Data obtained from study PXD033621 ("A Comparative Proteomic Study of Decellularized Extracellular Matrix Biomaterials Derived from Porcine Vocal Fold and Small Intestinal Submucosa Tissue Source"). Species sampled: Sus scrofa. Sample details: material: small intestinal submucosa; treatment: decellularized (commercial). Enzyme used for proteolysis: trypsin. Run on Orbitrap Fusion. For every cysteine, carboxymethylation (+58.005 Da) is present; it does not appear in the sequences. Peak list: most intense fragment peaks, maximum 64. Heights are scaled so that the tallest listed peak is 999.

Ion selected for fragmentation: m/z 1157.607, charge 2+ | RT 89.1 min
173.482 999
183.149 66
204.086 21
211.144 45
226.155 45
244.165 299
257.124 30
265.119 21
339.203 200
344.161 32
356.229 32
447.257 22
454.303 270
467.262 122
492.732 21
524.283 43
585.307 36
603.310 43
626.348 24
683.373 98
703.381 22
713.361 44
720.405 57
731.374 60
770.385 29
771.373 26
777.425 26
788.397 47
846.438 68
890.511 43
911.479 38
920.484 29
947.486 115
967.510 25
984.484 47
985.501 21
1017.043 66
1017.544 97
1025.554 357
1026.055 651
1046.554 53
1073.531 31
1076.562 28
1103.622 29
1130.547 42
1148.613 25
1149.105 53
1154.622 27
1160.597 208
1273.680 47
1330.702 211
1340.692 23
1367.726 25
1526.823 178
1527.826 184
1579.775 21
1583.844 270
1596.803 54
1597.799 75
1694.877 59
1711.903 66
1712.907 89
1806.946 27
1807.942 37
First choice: YTPLQQGPVGINVTYGGDPIPK
Confidence in the match: 99%
Modifications: none
Monoisotopic mass: 2313.2005 Da
Bonds covered: 15 of 21
Annotation: int(PL-CO) at 183.149, int(PL) at 211.144, y2-H2O at 226.155, y2 at 244.165, int(QQ) at 257.124, b2 at 265.119, int(PLQ) at 339.203, b3-H2O at 344.161, y4 at 454.303, int(PLQQ) at 467.262, int(PLQQG) at 524.283, b5-H2O at 585.307, b5 at 603.310, y6 at 626.348, y7 at 683.373, a6 at 703.381, b6-H2O at 713.361, b6 at 731.374, b7-H2O at 770.385, b7-NH3 at 771.373, b7 at 788.397, y8 at 846.438, y18-H2O^2 at 911.479, y18^2 at 920.484, y9 at 947.486, y20-NH3^2 at 1017.043, y20-NH3^2 M+1 at 1017.544, y20^2 at 1025.554, y20^2 M+1 at 1026.055, y10 at 1046.554, parent-H2O^2 at 1148.613, parent-NH3^2 at 1149.105, b11 at 1154.622, y11 at 1160.597, y12 at 1273.680, y13 at 1330.702, b13 at 1367.726, y15 at 1526.823, y15 M+1 at 1527.826, y16 at 1583.844, y17-NH3 at 1694.877, y17 at 1711.903, y17 M+1 at 1712.907